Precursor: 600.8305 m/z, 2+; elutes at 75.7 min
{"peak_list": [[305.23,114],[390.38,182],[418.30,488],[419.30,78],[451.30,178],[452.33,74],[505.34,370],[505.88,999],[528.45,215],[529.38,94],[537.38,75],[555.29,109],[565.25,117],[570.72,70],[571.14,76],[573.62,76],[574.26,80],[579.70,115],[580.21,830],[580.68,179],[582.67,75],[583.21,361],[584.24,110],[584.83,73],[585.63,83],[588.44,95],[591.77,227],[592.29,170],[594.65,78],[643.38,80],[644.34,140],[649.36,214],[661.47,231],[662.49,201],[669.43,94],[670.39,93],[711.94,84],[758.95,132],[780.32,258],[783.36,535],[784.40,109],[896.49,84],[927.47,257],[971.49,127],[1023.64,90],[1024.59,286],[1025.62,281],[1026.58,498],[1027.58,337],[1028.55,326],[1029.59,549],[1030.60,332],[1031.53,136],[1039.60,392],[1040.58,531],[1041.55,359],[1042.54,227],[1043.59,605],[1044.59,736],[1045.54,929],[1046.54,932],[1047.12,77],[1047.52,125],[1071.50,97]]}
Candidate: [+304.2071]-IAC[+57.0215]MFVR - fairly high
Calculated monoisotopic mass: 1199.6480 Da; Cleavages seen: 5 of 6; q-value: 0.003; From protein: Alpha/beta hydrolase domain-containing protein 17B (ABHD17B, Q5VST6); Protein's organism: Homo sapiens
Interpreted peaks: 783.36 [y6]; 418.30 [b1]; 649.36 [b3]; 780.32 [b4]; 927.47 [b5]; 1026.58 [b6]; 390.38 [a1]; 591.77 [prec-H2O++]; 419.30 [b1 iso1]; 784.40 [y6 iso1]; 1027.58 [b6 iso1]

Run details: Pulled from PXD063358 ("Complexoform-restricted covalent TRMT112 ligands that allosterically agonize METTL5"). The sample was obtained from Homo sapiens. Conditions of this sample: strain: Ramos; material: cells; extract: streptavidin enrichment of probe-labelled proteins (protein-directed ABPP); method: TMT multiplex, MS3, Orbitrap; multiplexed conditions: DMSO or competitors FWG-1A, FWG-1B, FWG-2A, FWG-2B (50 µM, 3 h) followed by alkyne probes FWG-3A, FWG-3B, FWG-4A, FWG-4B (10 µM, 1 h); fraction: 01. Digestion: trypsin. The data were collected using CID fragmentation. The fragment scans are low resolution (about ±0.5 m/z).